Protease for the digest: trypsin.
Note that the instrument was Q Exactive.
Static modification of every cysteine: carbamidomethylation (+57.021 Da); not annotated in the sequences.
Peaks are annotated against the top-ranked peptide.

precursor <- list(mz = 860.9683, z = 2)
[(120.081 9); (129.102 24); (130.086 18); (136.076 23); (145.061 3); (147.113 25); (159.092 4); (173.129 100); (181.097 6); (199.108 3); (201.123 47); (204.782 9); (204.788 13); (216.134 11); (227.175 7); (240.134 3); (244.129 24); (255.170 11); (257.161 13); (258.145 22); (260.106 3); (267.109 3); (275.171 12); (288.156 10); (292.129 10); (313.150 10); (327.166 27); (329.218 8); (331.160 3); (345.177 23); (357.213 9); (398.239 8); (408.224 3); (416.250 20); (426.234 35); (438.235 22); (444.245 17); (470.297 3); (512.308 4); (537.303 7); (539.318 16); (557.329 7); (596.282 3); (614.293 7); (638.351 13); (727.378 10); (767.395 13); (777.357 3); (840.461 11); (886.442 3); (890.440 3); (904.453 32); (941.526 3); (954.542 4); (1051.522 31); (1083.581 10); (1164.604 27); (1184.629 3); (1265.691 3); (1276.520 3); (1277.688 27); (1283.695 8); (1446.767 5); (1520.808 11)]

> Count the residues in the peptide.
Residue count: 15.

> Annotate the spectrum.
[(120.081, "imm F"), (129.102, "y1-18"), (130.086, "y1-17"), (136.076, "imm Y"), (145.061, "int SG"), (147.113, "y1"), (173.129, "a2"), (201.123, "b2"), (227.175, "int IL"), (244.129, "int SGV"), (257.161, "y2-18"), (258.145, "y2-17"), (267.109, "int HE"), (275.171, "y2"), (288.156, "b3"), (292.129, "int YQ"), (327.166, "b4-18"), (345.177, "b4"), (357.213, "int ISGV"), (416.250, "a5"), (426.234, "b5-18"), (438.235, "y3"), (444.245, "b5"), (537.303, "y4"), (539.318, "b6-18"), (557.329, "b6"), (638.351, "y5"), (767.395, "y6"), (886.442, "y7-18"), (904.453, "y7"), (954.542, "b9"), (1051.522, "y8"), (1083.581, "b10"), (1164.604, "y9"), (1184.629, "b11"), (1265.691, "b12-18"), (1277.688, "y10"), (1283.695, "b12"), (1446.767, "b13"), (1520.808, "y13")]

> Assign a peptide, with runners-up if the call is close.
SISGVILFHETVYQK (prob. 0.99)

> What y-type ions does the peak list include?
y1, y2, y3, y4, y5, y6, y7, y8, y9, y10 and y13.

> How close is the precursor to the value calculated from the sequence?
m/z calculated: 860.9671. Resulting error: +1.4 ppm.